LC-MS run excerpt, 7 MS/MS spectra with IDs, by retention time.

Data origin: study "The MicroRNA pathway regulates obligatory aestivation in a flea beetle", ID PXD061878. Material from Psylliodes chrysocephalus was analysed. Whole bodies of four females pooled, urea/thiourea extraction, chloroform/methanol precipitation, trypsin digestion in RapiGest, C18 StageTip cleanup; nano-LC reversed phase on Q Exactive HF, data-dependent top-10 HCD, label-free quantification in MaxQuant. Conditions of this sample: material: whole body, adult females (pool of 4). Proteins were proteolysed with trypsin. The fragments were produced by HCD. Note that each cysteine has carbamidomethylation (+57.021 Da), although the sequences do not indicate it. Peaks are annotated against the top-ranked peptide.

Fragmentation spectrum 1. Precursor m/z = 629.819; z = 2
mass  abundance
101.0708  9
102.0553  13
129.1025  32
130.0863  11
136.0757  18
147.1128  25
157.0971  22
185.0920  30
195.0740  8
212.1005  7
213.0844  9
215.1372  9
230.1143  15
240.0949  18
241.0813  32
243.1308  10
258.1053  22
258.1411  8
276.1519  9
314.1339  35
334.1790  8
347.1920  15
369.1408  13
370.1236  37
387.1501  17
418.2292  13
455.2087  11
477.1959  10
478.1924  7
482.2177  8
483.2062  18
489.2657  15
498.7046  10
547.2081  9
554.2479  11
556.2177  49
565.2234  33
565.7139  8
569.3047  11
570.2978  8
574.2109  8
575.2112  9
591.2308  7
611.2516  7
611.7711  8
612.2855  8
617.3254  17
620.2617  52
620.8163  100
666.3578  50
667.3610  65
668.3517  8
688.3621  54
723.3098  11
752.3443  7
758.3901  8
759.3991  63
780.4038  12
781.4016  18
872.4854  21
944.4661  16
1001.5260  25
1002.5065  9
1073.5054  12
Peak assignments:
- y1 +K, 147.1128
- y2 +E, 276.1519
- y3 +A, 347.1920
- y4 +A, 418.2292
- y5 +A, 489.2657
- y6 +Q, 617.3254
- y7 +A, 688.3621
- y8 +A, 759.3991
- y9 +L, 872.4854
- y10 +E, 1001.5260
- b2 +QE, 258.1053
- b3 +E, 387.1501
- y1-H2O, 129.1025
- y1-NH3, 130.0863
- b2-H2O, 240.0949
- b2-NH3, 241.0813
- b3-H2O, 369.1408
- b3-NH3, 370.1236
- b4-NH3, 483.2062
- b5-NH3, 554.2479
- a1, 101.0708
- a2, 230.1143
- prec-H2O++, 620.8163
- imm E, 102.0553
Suggested sequence: QEELAAQAAAEK
Match probability: 99%
Other contenders: none close
Chemical formula: C52H87N15O21
Order not shown by the fragments: Q1-E2

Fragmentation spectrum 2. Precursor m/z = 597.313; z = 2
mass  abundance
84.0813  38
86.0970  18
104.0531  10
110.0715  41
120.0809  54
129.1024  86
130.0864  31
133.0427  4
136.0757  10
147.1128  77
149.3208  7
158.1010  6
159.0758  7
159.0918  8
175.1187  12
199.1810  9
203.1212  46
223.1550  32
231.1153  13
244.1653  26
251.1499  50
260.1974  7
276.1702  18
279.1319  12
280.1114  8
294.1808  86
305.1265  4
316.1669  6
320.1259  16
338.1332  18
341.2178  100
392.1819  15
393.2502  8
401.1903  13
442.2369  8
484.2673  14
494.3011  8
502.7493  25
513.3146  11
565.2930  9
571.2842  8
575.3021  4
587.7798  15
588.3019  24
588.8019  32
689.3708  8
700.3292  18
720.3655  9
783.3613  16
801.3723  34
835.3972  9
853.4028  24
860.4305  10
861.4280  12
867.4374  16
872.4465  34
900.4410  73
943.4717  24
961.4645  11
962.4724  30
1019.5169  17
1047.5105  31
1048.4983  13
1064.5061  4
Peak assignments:
- y1 +K, 147.1128
- y2 +F, 294.1808
- y3 +V, 393.2502
- y4 +T, 494.3011
- b4, 442.2369
- b5 +E, 571.2842
- b6 +E, 700.3292
- b7 +T, 801.3723
- b7++, 401.1903
- b8 +V, 900.4410
- b9 +F, 1047.5105
- y1-H2O, 129.1024
- y1-NH3, 130.0864
- y2-H2O, 276.1702
- b7-H2O, 783.3613
- b7-H2O++, 392.1819
- a8, 872.4465
- a9, 1019.5169
- prec-H2O++, 588.3019
- prec-NH3++, 588.8019
- imm K-NH3, 84.0813
- imm F, 120.0809
Suggested sequence: RVGEEETVFK
Match probability: 90%
Other contenders: none close
Chemical formula: C52H84N14O18
Order not shown by the fragments: R1-E4

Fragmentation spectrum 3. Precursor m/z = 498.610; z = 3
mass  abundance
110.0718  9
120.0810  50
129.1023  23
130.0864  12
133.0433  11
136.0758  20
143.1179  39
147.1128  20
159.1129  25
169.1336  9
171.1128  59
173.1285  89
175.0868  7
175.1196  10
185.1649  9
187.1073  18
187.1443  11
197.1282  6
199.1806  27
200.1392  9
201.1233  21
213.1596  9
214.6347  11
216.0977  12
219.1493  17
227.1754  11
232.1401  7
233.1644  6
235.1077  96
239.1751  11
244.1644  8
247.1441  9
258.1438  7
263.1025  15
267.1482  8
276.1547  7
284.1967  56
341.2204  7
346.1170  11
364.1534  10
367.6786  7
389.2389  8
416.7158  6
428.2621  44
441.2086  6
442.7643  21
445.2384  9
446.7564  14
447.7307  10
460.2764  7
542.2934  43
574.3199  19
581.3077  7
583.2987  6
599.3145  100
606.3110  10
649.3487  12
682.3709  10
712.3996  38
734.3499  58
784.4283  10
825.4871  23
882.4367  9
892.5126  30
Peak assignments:
- y1 +K, 147.1128
- y2 +P, 244.1644
- y5 +MHA, 583.2987
- y6 +V, 682.3709
- y8 +PI, 892.5126
- y8++, 446.7564
- b2 +TV, 201.1233
- y1-H2O, 129.1023
- y1-NH3, 130.0864
- b11-H2O++, 581.3077
- a2, 173.1285
- imm H, 110.0718
Suggested sequence: TVSVSQPIVMHAPK
Match probability: 90%
Other contenders: none close
Chemical formula: C66H112N18O19S
Order not shown by the fragments: T1-V2, S3-Q6, P7-I8, M10-A12

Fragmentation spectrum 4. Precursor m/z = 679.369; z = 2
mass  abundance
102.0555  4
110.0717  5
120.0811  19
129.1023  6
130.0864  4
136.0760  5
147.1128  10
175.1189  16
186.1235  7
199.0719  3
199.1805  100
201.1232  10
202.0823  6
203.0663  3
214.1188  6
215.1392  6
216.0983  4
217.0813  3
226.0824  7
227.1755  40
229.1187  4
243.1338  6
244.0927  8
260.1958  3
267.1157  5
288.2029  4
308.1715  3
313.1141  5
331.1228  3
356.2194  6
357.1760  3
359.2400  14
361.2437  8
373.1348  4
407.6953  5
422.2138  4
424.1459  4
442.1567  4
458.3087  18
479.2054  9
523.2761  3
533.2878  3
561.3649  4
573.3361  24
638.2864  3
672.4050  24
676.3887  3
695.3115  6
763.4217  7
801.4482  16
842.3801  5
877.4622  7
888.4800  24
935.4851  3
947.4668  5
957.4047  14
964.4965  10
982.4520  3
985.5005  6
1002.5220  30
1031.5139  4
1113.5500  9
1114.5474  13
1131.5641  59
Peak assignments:
- y1 +R, 175.1189
- y2 +I, 288.2029
- y3 +A, 359.2400
- y4 +V, 458.3087
- y5 +D, 573.3361
- y6 +V, 672.4050
- y7 +E, 801.4482
- y8 +S, 888.4800
- y9 +N, 1002.5220
- y10 +E, 1131.5641
- b2 +LI, 227.1755
- b3 +E, 356.2194
- y9-NH3, 985.5005
- y10-H2O, 1113.5500
- y10-NH3, 1114.5474
- a2, 199.1805
- SE-H2O internal, 199.0719
- EV-CO internal, 201.1232
- NS internal, 202.0823
- IE-CO internal, 215.1392
- EN-CO internal, 216.0983
- SE internal, 217.0813
- EN-H2O internal, 226.0824
- EV internal, 229.1187
- IE internal, 243.1338
- EN internal, 244.0927
- ENS-H2O internal, 313.1141
- ENS internal, 331.1228
- IEN internal, 357.1760
- imm E, 102.0555
Suggested sequence: LIENSEVDVAIR
Match probability: 99%
Other contenders: none close
Chemical formula: C58H100N16O21
Order not shown by the fragments: none
Another precursor seems to contribute: LGHNTDGFDLSNSDTVTIK, 3+, precursor 678.66. Ions: y1 147.1128, y2 260.1958, b3 308.1715, y3 361.2437, b4 422.2138, y5 561.3649, b6 638.2864, y6 676.3887, b7 695.3115, y7 763.4217, b8 842.3801, y8 877.4622, b9 957.4047, y9 964.4965

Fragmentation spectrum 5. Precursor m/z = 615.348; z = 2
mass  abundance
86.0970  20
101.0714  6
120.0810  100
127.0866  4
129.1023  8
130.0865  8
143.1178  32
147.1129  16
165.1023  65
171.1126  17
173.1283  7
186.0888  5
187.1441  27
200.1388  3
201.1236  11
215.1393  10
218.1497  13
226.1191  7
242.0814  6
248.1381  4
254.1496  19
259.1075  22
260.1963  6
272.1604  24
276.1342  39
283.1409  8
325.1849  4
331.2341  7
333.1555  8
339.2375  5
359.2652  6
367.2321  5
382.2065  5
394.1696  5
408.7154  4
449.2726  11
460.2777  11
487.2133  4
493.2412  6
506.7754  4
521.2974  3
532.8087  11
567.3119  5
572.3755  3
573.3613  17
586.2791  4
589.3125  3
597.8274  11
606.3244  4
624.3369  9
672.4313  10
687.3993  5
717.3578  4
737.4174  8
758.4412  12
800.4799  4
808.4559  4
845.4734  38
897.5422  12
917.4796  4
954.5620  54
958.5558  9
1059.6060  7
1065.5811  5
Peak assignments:
- y1 +K, 147.1129
- y2 +A, 218.1497
- y3 +I, 331.2341
- y4 +E, 460.2777
- y5 +L, 573.3613
- y6 +V, 672.4313
- y8 +PQ, 897.5422
- y8++, 449.2726
- y9 +G, 954.5620
- b2 +FQ, 276.1342
- b3 +G, 333.1555
- y1-H2O, 129.1023
- y1-NH3, 130.0865
- y2-H2O, 200.1388
- y2-NH3, 201.1236
- y10-H2O++, 532.8087
- b2-NH3, 259.1075
- b10-H2O, 1065.5811
- a2, 248.1381
- QG internal, 186.0888
- PQ internal, 226.1191
- QGP internal, 283.1409
- PQV internal, 325.1849
- GPQV internal, 382.2065
- PQVLE internal, 567.3119
- imm L/I, 86.0970
- imm Q, 101.0714
- imm F, 120.0810
Suggested sequence: FQGPQVLEIAK
Match probability: 99%
Other contenders: none close
Chemical formula: C57H92N14O16
Order not shown by the fragments: F1-Q2, P4-Q5
Another precursor seems to contribute: GITLSADNVVIK, 2+, precursor 615.36. Ions: b2 171.1126, y2 260.1963, b3 272.1604, y3 359.2652, y5 572.3755, y6 687.3993, y7 758.4412, y8 845.4734, y9 958.5558, y10 1059.6060

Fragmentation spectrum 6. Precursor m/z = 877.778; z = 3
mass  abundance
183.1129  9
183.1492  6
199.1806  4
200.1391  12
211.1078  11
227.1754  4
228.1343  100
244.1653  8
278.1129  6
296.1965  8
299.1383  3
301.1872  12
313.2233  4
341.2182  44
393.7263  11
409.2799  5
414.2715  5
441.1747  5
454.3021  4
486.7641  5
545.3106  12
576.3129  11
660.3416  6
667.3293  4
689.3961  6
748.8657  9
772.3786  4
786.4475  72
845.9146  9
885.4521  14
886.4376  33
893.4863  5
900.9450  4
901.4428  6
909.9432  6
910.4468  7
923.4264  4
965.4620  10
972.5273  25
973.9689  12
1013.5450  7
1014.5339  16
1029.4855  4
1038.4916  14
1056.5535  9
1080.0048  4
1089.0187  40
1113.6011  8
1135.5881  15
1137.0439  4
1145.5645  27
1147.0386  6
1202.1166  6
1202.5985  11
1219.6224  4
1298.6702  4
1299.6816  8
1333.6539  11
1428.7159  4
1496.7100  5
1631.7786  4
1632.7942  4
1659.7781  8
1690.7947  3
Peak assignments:
- y5, 576.3129
- y6 +L, 689.3961
- y7 +P, 786.4475
- y7++, 393.7263
- y8 +W, 972.5273
- y8++, 486.7641
- y9 +Y, 1135.5881
- y10 +Y, 1298.6702
- b7, 893.4863
- b8 +Y, 1056.5535
- b9 +Y, 1219.6224
- b10 +N, 1333.6539
- b10++, 667.3293
- b11 +Y, 1496.7100
- b11++, 748.8657
- b12 +Y, 1659.7781
- b13++ +W, 923.4264
- b9-NH3, 1202.5985
- a2, 299.1383
- a12, 1631.7786
- YYN internal, 441.1747
- a12 13C, 1632.7942
Suggested sequence: YYRPLSLYYNYYWPLSSLNR
Match probability: 90%
Other contenders: none close
Chemical formula: C128H175N29O32
Order not shown by the fragments: Y1-L7, S16-R20

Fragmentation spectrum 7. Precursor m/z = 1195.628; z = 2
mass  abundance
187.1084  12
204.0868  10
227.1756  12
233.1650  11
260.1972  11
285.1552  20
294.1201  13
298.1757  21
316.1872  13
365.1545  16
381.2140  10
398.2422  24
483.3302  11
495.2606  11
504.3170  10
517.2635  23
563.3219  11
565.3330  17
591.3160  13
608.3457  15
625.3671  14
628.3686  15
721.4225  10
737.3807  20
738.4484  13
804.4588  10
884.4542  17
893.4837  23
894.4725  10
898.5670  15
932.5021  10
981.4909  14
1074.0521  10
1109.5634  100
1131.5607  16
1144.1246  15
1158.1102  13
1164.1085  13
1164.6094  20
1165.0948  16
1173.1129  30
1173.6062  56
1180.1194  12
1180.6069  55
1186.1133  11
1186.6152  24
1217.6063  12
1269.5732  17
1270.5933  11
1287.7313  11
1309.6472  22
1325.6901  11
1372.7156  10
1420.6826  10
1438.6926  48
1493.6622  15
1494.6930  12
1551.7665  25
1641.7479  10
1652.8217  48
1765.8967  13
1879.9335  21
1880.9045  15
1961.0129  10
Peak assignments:
- y2 +LK, 260.1972
- y5 +FSA, 565.3330
- y7 +GD, 737.3807
- y8 +F, 884.4542
- y10 +PQ, 1109.5634
- y11 +A, 1180.6069
- y12 +E, 1309.6472
- y13 +E, 1438.6926
- y14 +I, 1551.7665
- y15 +T, 1652.8217
- y16 +L, 1765.8967
- y17 +N, 1879.9335
- b2 +LL, 227.1756
- b4 +NG, 398.2422
- b6 +LN, 625.3671
- b7 +L, 738.4484
- y13-H2O, 1420.6826
- y20-NH3++, 1074.0521
- b4-NH3, 381.2140
- b6-NH3, 608.3457
- b7-NH3, 721.4225
- prec-H2O++, 1186.6152
- LNG internal, 285.1552
Suggested sequence: LLNGLNLTIEEAPQFGDFSALK
Match probability: 90%
Other contenders: none close
Chemical formula: C109H172N26O34
Order not shown by the fragments: N3-G4, P13-Q14, G16-D17, F18-A20, L21-K22